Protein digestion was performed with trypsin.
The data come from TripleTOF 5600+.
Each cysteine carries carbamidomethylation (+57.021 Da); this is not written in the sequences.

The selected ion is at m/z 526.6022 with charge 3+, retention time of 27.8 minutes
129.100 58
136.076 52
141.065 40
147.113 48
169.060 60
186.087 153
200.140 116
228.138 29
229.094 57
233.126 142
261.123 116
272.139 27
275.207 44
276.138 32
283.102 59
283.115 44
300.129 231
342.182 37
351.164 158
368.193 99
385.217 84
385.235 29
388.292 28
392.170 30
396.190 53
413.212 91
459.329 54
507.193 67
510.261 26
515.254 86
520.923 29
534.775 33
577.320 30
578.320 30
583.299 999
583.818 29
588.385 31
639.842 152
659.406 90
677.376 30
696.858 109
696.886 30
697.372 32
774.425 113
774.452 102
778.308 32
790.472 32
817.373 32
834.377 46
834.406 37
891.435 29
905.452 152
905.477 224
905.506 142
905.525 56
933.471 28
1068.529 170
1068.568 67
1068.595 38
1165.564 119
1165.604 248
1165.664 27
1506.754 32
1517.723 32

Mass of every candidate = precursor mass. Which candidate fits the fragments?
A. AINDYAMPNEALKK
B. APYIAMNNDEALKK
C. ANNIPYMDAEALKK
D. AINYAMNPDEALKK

C, namely ANNIPYMDAEALKK. Series b and y, matched ions: 5 for A, 5 for B, 18 for C and 5 for D.

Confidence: very strong
Identified fragments: 147.113 y1, 275.207 y2, 388.292 y3, 459.329 y4, 659.406 y6, 774.425 y7, 905.477 y8, 1068.529 y9, 534.775 y9++, 1165.604 y10, 583.299 y10++, 639.842 y11++, 696.858 y12++, 1506.754 y13, 186.087 b2, 300.129 b3, 413.212 b4, 510.261 b5, 169.060 b2-NH3, 283.102 b3-NH3, 396.190 b4-NH3, 272.139 a3, 385.217 a4, 520.923 prec-NH3+++, 229.094 int. NN, 233.126 int. PY-CO, 261.123 int. PY, 507.193 int. PYMD, 136.076 imm Y